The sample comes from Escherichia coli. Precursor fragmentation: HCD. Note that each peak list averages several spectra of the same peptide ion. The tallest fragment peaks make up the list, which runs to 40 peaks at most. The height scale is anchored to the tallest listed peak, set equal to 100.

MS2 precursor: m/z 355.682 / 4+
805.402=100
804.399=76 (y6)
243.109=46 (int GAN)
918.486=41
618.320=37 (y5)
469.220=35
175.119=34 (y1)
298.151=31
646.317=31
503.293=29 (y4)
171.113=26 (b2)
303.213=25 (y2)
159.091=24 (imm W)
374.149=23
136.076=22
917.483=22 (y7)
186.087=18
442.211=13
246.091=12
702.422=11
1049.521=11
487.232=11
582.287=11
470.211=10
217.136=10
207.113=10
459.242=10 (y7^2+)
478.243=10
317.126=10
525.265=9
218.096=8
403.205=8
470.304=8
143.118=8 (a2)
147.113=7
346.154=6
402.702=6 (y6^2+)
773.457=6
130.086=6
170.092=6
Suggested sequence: IGANM[Oxidation]IWDAEKR, probability 99%
Modifications: oxidation on M5; Formula: C61H98N18O19S; Backbone bonds with an ion: 7 of 11; Species: Escherichia coli; Residues the ladder does not order: I1-G2, A3-M5, A9-E10